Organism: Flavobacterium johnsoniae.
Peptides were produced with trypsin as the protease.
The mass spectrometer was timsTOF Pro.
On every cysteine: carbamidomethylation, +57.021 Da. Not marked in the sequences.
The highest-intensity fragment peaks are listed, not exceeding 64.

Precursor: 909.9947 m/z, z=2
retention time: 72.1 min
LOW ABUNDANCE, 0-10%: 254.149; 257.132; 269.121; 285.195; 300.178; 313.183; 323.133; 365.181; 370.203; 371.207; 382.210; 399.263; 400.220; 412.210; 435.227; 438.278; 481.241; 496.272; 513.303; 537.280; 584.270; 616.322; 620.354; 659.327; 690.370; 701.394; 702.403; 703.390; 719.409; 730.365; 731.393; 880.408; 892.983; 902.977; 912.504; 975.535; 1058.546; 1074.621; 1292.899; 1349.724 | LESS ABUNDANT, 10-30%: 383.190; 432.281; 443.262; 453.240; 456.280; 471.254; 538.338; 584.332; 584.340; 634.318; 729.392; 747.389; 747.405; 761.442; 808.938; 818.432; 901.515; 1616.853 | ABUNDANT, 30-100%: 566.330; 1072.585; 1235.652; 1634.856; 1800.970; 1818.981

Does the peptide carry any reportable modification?
No, none.

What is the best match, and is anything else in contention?
LAQGTIYPDVIESVSVK (prob. 99%)

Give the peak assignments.
432.28 is y4 | 761.44 is y7 | 975.54 is y9 | 1072.59 is y10 | 1235.65 is y11 | 1634.86 is y15 | 313.18 is b3 | 370.20 is b4 | 471.25 is b5 | 584.34 is b6 | 747.41 is b7 | 1058.55 is b10 | 1616.85 is y15-18 | 808.94 is y15-18^2+ | 453.24 is b5-18 | 566.33 is b6-18 | 729.39 is b7-18 | 730.37 is b7-17 | 285.20 is a3 | 443.26 is a5 | 719.41 is a7 | 1818.98 is prec | 400.22 is int. QGTI

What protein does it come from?
GMP synthase [glutamine-hydrolyzing] (guaA, A5FHB4), residues 317 to 333.

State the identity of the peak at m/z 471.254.
m/z 471.254: b5, the first 5 residues (LAQGT), charge 1+.